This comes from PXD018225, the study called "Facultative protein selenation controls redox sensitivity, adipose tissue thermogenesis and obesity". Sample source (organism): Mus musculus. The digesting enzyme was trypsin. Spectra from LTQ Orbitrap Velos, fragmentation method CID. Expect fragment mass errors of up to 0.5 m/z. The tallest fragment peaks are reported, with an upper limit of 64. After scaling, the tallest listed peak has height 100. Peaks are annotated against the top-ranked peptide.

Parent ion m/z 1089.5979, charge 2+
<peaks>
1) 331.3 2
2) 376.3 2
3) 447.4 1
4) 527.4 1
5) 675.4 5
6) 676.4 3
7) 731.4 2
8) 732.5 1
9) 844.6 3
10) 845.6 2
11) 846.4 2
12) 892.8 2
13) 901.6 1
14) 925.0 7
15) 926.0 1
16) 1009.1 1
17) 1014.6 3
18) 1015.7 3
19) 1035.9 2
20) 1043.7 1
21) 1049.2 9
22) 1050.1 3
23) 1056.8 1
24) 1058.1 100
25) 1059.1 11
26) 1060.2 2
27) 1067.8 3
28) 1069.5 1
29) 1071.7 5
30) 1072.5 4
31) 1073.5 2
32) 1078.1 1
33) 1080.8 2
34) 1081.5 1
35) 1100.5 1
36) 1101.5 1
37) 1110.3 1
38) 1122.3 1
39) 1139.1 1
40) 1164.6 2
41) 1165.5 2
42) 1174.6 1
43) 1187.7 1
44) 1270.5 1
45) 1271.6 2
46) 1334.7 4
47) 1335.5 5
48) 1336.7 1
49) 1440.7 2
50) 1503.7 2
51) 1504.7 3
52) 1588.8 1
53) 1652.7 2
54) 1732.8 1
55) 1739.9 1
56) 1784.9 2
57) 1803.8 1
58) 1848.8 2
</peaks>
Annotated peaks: 925.0 is y16²⁺, 675.4 is y4, 1071.7 is b9, 1334.7 is y11, 1072.5 is b9 iso1, 844.6 is b6, 1014.6 is b8, 1784.9 is b16-H2O, 1164.6 is y9, 1080.8 is p-H2O²⁺, 376.3 is y1
Peptide candidates: {"[TMT6plex]-TPVGFIGLGNM[Oxidation]GNPMAK[TMT6plex]": "90%"}
Mods: a TMT 6/10/11-plex tag on the N-terminus, oxidation on M11 and a TMT 6/10/11-plex tag on K17 | Calculated monoisotopic mass: 2177.1743 Da | Precursor error: +3.2 ppm | Intensity explained: 17% | Bond coverage: 6 of 16 | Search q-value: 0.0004 | Source protein: 3-hydroxyisobutyrate dehydrogenase, mitochondrial (Hibadh, Q99L13) | Position in protein: 39-55 | Organism: Mus musculus | Stretches of unproven order: P2-I6, G7-L8, N10-N13, P14-A16